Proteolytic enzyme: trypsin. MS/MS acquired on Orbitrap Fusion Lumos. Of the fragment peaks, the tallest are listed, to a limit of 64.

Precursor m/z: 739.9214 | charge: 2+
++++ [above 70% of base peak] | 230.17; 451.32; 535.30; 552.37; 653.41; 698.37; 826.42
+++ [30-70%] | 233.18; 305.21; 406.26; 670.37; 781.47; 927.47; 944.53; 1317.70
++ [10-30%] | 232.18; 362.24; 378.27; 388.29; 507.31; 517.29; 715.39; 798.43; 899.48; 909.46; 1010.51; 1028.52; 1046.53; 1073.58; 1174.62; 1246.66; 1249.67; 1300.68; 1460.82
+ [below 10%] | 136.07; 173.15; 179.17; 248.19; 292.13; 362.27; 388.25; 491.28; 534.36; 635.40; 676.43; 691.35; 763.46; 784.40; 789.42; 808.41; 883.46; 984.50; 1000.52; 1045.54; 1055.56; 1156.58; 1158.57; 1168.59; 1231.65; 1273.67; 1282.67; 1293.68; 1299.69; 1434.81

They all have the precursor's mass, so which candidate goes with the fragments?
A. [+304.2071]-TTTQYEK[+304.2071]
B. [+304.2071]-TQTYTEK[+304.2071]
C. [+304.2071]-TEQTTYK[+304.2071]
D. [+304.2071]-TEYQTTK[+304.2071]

D, namely [+304.2071]-TEYQTTK[+304.2071]. Count the b and y ions that match: 6 for A, 6 for B, 6 for C and 12 for D.

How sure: firm
Interpreted peaks: 136.07: imm. Y | 292.13: internal-YQ | 305.21: whole tag | 378.27: a1 | 406.26: b1 | 451.32: y1 | 507.31: a2 | 517.29: b2-18 | 534.36: y2-18 | 535.30: b2 | 552.37: y2 | 635.40: y3-18 | 653.41: y3 | 670.37: a3 | 698.37: b3 | 763.46: y4-18 | 781.47: y4 | 798.43: a4 | 808.41: b4-18 | 826.42: b4 | 899.48: a5 | 909.46: b5-18 | 927.47: b5 | 944.53: y5 | 1000.52: a6 | 1010.51: b6-18 | 1028.52: b6 | 1055.56: y6-18 | 1073.58: y6